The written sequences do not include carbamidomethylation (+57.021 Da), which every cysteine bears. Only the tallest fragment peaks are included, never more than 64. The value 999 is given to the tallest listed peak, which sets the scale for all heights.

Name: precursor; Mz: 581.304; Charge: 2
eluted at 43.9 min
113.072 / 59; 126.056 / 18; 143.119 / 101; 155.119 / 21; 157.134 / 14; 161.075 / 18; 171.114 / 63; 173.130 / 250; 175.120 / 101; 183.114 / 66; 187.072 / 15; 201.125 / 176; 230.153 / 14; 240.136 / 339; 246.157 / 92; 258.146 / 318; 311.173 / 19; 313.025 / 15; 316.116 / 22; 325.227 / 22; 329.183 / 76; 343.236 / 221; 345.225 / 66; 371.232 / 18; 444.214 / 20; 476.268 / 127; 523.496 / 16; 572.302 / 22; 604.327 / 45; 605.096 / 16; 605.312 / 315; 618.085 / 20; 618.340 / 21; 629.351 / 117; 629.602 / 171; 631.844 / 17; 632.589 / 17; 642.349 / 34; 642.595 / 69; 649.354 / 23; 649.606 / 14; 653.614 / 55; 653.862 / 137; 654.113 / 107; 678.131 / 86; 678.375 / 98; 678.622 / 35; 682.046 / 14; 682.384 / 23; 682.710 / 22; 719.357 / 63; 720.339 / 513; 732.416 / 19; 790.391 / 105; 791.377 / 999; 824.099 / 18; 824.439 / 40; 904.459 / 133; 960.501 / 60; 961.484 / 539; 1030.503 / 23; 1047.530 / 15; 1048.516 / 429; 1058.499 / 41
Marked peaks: 143.12 -> internal-GL-CO; 171.11 -> internal-GL; 173.13 -> a2; 175.12 -> y1; 183.11 -> b2-H2O; 187.07 -> internal-AD; 201.13 -> b2; 230.15 -> a3; 240.14 -> b3-H2O; 246.16 -> y2; 258.15 -> b3; 316.12 -> internal-ADQ[+0.9840]; 329.18 -> internal-SGLA; 343.24 -> a4; 345.23 -> y3; 371.23 -> b4; 476.27 -> y4; 572.30 -> parent-H2O²⁺; 605.31 -> y5; 720.34 -> y6; 791.38 -> y7; 904.46 -> y8; 961.48 -> y9; 1030.50 -> y10-H2O; 1048.52 -> y10
Possible sequences:
1. LSGLADQ[+0.9840]MVAR [99%]
Monoisotopic mass: 1160.5860 Da | Backbone bonds with an ion: 10 of 10 | Species: Homo sapiens | Observed mass: 1160.593 Da | Order taken from the database: none

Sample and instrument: The sample is from Homo sapiens. Peptides were generated by digestion with trypsin. How were the ions fragmented? By HCD.